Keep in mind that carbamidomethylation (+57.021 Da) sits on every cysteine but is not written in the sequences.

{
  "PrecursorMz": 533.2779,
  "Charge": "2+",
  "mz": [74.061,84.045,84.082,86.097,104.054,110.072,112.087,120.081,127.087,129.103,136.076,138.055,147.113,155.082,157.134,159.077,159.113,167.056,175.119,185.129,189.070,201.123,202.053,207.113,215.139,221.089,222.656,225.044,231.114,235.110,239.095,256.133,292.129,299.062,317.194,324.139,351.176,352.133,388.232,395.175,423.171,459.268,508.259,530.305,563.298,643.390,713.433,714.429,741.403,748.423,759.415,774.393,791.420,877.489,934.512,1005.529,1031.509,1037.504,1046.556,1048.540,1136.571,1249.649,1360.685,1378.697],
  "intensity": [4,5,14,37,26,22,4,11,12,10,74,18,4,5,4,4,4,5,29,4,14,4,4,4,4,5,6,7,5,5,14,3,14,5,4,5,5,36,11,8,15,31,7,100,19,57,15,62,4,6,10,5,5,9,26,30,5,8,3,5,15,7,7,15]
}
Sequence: MGYAIAAAAAR (confident, 99%)
PTMs: none
Chemical formula: C46H76N14O13S
Share of listed intensity explained: 63%
Backbone bonds with an ion: 9 of 10
Species: Enterobacter cloacae
Precursor neutral mass: 1064.541 Da
Order taken from the database: none
Peak labels:
ion	m/z
imm L/I	86.097
imm M	104.054
imm R-NH3	112.087
imm Y	136.076
int AI-CO	157.134
y1	175.119
int AI	185.129
b2	189.070
int YA-CO	207.113
int YA	235.110
int GYA	292.129
y3	317.194
a3	324.139
b3	352.133
y4	388.232
a4	395.175
b4	423.171
y5	459.268
y6	530.305
y7	643.390
y8	714.429
y9	877.489
y10	934.512

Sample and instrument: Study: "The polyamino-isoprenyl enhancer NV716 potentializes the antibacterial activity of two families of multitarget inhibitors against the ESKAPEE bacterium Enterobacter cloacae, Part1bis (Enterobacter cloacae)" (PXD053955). The sample is from Enterobacter cloacae. Sample details: strain: ATCC 23355; material: cell lysate; extract: streptavidin enrichment of click-labelled proteins. Digestion: trypsin. Tandem mass spectra were obtained on Q Exactive Plus. Peaks come from MaxQuant's processed lists, in which most multiply charged fragments are given as 1+.